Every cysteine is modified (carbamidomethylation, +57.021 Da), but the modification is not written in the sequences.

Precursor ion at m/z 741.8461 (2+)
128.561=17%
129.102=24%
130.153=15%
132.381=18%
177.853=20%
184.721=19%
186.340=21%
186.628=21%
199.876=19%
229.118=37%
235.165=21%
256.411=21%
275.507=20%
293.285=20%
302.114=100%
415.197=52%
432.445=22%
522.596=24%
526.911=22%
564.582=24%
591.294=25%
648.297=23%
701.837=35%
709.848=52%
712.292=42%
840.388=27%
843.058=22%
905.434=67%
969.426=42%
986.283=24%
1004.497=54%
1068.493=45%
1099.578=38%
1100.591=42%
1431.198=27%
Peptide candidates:
1. WDLVEKDTM[Oxidation]SSR | strong
Modified residues: oxidation on M9 | Calculated monoisotopic mass: 1481.6820 Da | Explained intensity: 48% | Bond coverage: 5 of 11 | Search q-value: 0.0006 | Protein match: GTPase Der (der, A5FIR0) | Protein's organism: Flavobacterium johnsoniae | Order taken from the database: W1-D2, D7-R12
Matched peaks: b2 at 302.11, b3 at 415.20, y10^2 at 591.29, y6-CH4SO at 648.30, precursor-CH4SO^2 at 709.85, y6 at 712.29, y7 at 840.39, y8-CH4SO at 905.43, y8 at 969.43, y9-CH4SO at 1004.50, y9 at 1068.49

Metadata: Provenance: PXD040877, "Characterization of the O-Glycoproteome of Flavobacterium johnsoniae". Species of origin: Flavobacterium johnsoniae UW101. Proteolysis was carried out with trypsin. Instrument of acquisition: Orbitrap Fusion Lumos.